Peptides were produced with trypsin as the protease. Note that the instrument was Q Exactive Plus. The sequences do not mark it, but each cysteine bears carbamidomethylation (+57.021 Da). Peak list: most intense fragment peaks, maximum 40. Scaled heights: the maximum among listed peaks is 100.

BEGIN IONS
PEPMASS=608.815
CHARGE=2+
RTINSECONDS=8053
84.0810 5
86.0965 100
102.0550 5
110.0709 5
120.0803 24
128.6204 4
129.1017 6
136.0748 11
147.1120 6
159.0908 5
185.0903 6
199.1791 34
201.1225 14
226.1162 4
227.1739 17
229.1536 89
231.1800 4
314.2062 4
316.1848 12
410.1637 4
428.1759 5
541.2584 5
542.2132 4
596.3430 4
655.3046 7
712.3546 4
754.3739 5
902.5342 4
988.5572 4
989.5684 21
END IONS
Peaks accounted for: imm(L/I) (86.0965) | y2 (229.1536) | imm(F) (120.0803) | y3 (316.1848) | b6 (655.3046) | internal-SP (185.0903) | b7 (754.3739) | b4 (428.1759) | internal-PDTNI (541.2584) | b5 (542.2132) | b4-H2O (410.1637)
Likeliest peptide: NPDTNIVFSPL
Match probability: 0.99
Mods: none; Chemical formula: C55H85N13O18; Theoretical neutral mass: 1215.6136 Da; Backbone bonds with an ion: 6 of 10; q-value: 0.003; Termini: one end was not made by the enzyme